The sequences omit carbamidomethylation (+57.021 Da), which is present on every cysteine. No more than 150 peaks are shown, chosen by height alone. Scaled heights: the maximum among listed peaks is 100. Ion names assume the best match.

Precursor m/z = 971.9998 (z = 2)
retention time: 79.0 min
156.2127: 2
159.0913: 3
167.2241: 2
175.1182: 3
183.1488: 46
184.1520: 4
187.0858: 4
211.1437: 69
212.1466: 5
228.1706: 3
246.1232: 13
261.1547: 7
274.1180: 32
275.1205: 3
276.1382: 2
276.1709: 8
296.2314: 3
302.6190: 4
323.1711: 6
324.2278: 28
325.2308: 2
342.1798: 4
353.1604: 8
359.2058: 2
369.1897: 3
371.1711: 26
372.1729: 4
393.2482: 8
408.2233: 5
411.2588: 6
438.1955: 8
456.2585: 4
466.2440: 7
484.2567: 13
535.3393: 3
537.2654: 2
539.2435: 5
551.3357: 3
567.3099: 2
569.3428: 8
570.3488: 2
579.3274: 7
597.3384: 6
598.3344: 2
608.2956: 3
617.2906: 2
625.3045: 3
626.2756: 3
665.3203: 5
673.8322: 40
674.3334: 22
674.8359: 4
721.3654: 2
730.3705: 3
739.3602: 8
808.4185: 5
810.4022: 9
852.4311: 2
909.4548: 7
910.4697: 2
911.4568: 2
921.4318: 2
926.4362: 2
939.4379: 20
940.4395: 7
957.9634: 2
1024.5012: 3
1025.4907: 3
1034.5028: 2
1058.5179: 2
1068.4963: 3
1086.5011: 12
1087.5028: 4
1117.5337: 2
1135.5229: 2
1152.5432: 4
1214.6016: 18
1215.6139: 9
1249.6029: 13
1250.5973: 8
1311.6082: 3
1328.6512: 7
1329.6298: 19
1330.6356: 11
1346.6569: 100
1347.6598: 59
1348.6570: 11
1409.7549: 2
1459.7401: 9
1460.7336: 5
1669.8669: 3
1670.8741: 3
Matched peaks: 261.1547 (y(2)), 408.2233 (y(3)), 537.2654 (y(4)), 808.4185 (y(7)), 1024.5012 (y(9)), 1152.5432 (y(10)), 1249.6029 (y(11)), 625.3045 (y(11)^2), 1346.6569 (y(12)), 673.8322 (y(12)^2), 1459.7401 (y(13)), 730.3705 (y(13)^2), 1669.8669 (y(15)), 274.1180 (b(2)), 371.1711 (b(3)), 484.2567 (b(4)), 597.3384 (b(5)), 1135.5229 (y(10)-17), 1328.6512 (y(12)-18), 1329.6298 (y(12)-17), 665.3203 (y(12)-17^2), 721.3654 (y(13)-18^2), 353.1604 (b(3)-18), 466.2440 (b(4)-18), 579.3274 (b(5)-18), 246.1232 (a(2)), 456.2585 (a(4)), 569.3428 (a(5)), 183.1488 (int. PI-28), 211.1437 (int. PI), 276.1709 (int. FK), 323.1711 (int. PPQ), 324.2278 (int. PIL), 438.1955 (int. PPQD), 539.2435 (int. PPQDT), 626.2756 (int. PPQDTS), 159.0913 (W immonium), 184.1520 (int. PI-28 isotope), 212.1466 (int. PI isotope), 275.1205 (b(2) isotope), 325.2308 (int. PIL isotope), 372.1729 (b(3) isotope), 570.3488 (a(5) isotope), 674.3334 (y(12)^2 isotope), 674.8359 (y(12)^2 2nd isotope), 1250.5973 (y(11) isotope), 1330.6356 (y(12)-17 isotope), 1347.6598 (y(12) isotope), 1348.6570 (y(12) 2nd isotope), 1460.7336 (y(13) isotope), 1670.8741 (y(15) isotope)
Best match: SWPILPPQDTSLAEFKN
Reliability: very high
Mods: none | Monoisotopic mass: 1941.9836 Da | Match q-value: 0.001 | Source protein: Uncharacterized protein (ASPBRDRAFT_179032, A0A1L9UH85) | Position in protein: 124-140 | Species: Aspergillus brasiliensis | Precursor neutral mass: 1941.985 Da | Peptide ends: one end was not made by the enzyme | Order not shown by the fragments: S1-W2, D9-T10, S11-A13, K16-N17

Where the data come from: The sample was taken from Aspergillus brasiliensis CBS 101740. The sample: strain: CBS 101740; material: conidia; treatment: pulsed light; dose: 1.24 J/cm2. Enzymatic digestion was performed using trypsin. Source instrument: Q Exactive HF.